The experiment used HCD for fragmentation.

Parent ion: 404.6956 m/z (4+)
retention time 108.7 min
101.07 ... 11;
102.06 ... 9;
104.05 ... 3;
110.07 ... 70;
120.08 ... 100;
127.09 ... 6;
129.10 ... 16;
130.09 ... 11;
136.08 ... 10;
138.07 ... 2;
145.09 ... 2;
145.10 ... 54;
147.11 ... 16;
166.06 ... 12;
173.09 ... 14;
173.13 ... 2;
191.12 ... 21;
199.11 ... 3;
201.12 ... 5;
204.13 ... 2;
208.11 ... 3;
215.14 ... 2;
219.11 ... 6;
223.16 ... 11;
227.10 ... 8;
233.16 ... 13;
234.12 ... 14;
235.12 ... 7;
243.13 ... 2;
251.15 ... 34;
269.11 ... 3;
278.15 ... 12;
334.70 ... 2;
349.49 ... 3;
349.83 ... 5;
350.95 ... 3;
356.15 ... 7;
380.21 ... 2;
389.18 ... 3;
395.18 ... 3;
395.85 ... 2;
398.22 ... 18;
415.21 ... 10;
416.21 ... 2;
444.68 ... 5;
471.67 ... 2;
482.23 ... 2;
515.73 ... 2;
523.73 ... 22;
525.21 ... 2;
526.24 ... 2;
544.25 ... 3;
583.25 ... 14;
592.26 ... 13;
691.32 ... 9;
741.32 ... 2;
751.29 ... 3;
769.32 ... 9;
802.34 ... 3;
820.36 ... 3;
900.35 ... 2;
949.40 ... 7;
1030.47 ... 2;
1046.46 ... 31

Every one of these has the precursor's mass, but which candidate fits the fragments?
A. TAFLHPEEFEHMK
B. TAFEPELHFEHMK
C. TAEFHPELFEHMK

Which one? A, TAFLHPEEFEHMK. Tally of matched b and y ions: 14 for A, 7 for B and 7 for C.

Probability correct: 99%
Peak labels:
| m/z | ion |
|---|---|
| 147.11 | y1+ +K |
| 278.15 | y2+ +M |
| 415.21 | y3+ +H |
| 208.11 | y3++ |
| 544.25 | y4+ +E |
| 691.32 | y5+ +F |
| 820.36 | y6+ +E |
| 949.40 | y7+ +E |
| 1046.46 | y8+ +P |
| 523.73 | y8++ |
| 349.49 | y8+++ |
| 592.26 | y9++ +H |
| 395.18 | y9+++ |
| 173.09 | b2+ +TA |
| 129.10 | y1-H2O+ |
| 130.09 | y1-NH3+ |
| 526.24 | y4-H2O+ |
| 802.34 | y6-H2O+ |
| 583.25 | y9-H2O++ |
| 145.10 | a2+ |
| 191.12 | int. AF-CO |
| 199.11 | int. PE-CO |
| 219.11 | int. AF |
| 223.16 | int. LH-CO |
| 227.10 | int. PE |
| 235.12 | int. HP |
| 251.15 | int. LH |
| 269.11 | int. HM |
| 356.15 | int. PEE |
| 398.22 | int. FLH |
| 769.32 | int. PEEFEH |
| 102.06 | imm(E) |
| 104.05 | imm(M) |
| 110.07 | imm(H) |
| 120.08 | imm(F) |